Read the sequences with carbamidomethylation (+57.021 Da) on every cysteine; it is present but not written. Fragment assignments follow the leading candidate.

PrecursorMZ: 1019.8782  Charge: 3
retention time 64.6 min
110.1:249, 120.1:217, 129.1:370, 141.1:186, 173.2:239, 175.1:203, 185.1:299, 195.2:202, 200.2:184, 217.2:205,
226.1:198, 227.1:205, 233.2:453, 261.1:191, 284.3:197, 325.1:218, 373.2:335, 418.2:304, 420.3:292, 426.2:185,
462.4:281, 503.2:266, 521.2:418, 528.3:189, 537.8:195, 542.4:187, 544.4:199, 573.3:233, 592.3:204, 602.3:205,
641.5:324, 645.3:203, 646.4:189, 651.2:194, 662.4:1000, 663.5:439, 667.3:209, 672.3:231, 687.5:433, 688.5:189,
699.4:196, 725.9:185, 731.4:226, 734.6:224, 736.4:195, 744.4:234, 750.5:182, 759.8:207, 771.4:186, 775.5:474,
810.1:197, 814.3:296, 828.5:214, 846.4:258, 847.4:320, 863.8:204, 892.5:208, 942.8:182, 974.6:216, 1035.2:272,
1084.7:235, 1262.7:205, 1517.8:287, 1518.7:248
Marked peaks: 120.1 F immonium | 175.1 y1 | 185.1 a2 | 195.2 b2-H2O | 284.3 b3 | 418.2 y4 | 542.4 b10++ | 662.4 y6 | 663.5 y6 M+1 | 687.5 b6 | 688.5 b6 M+1 | 750.5 y14-H2O++ | 759.8 y14++ | 771.4 b15++ | 775.5 y7 | 828.5 y8-H2O | 974.6 y9 | 1084.7 y10-H2O | 1262.7 y11 | 1517.8 y14 | 1518.7 y14 M+1
Shortlist:
* VLAQKFPEGLVTGSLPASCQQALPFGSVR - 90%
Chemical formula: C137H221N37O40S
Share of listed intensity explained: 37%
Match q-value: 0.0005
Taxon: Mus musculus
Neutral mass: 3056.613 Da
Order not shown by the fragments: V1-A3, Q4-F6, P7-L10, V11-L15, P16-S18, C19-Q20, Q21-A22, P24-F25, G26-V28

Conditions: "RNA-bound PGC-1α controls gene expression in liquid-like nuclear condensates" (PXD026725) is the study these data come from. Sample: Mus musculus. The enzyme used for digestion was trypsin. Low-resolution MS/MS; allow 0.5 m/z on fragment masses.